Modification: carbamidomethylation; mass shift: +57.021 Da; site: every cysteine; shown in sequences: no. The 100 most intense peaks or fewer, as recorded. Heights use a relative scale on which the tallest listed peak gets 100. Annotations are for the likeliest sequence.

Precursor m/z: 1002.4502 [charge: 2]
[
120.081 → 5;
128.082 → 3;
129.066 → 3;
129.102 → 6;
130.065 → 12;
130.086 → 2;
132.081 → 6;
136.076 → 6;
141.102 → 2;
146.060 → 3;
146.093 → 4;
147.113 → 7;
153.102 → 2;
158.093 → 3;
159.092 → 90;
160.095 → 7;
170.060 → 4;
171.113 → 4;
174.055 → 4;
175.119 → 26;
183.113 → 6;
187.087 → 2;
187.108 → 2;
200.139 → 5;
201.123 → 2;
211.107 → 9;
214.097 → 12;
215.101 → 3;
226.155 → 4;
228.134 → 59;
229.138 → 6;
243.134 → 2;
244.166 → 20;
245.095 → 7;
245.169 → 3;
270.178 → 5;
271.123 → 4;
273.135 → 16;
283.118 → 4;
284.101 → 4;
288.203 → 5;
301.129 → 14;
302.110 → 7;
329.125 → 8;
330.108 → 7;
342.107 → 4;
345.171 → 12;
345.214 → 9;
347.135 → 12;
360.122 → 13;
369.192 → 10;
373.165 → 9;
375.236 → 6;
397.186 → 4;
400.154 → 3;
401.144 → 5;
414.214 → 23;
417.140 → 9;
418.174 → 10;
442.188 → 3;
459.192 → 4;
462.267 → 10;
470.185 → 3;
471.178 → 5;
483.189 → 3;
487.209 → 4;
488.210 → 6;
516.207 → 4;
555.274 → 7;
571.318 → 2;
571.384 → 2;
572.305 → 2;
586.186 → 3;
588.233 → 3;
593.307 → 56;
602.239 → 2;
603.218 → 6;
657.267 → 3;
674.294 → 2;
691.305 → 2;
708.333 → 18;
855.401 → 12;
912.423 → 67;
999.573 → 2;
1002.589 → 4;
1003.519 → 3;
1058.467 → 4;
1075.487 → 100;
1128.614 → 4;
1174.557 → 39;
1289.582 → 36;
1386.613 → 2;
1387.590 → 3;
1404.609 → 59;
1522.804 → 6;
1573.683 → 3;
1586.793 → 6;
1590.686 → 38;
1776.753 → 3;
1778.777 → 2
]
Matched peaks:
175.119 → y1
288.203 → y2
375.236 → y3
462.267 → y4
593.307 → y5
708.333 → y6
855.401 → y7
912.423 → y8
1075.487 → y9
1174.557 → y10
1289.582 → y11
1404.609 → y12
1590.686 → y13
1776.753 → y14
228.134 → b2
414.214 → b3
158.093 → y1-NH3
691.305 → y6-NH3
1058.467 → y9-NH3
1387.590 → y12-NH3
211.107 → b2-NH3
397.186 → b3-NH3
200.139 → a2
183.113 → internal SI-H2O
187.108 → internal DV-CO
201.123 → internal SI
215.101 → internal DV
273.135 → internal NW-CO
301.129 → internal NW
345.171 → internal WW-CO
373.165 → internal WW
417.140 → internal WDD
483.189 → internal YGFD
487.209 → internal NWW
516.207 → internal WDDV
602.239 → internal NWWD
603.218 → internal WWDD
120.081 → Imm-F
136.076 → Imm-Y
159.092 → Imm-W
160.095 → Imm-W M+1
229.138 → b2 M+1
Best candidate: INWWDDVYGFDMSSIR (confidence 99%)
Mods: none
Calculated mass: 2002.8883 Da
Precursor mass error: -1.2 ppm
Intensity explained: 73%
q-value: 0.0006
Order taken from the database: I1-N2

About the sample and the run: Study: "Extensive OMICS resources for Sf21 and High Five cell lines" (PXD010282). Organisms in this study: Spodoptera frugiperda and Trichoplusia ni. Conditions of this sample: strain: Sf21; material: cells; extract: tryptic peptides, high pH reversed-phase prefractionated; method: MaxQuant Andromeda peak list, HCD FTMS. Cleavage enzyme: trypsin. Peaks come from MaxQuant's processed lists, in which most multiply charged fragments are given as 1+.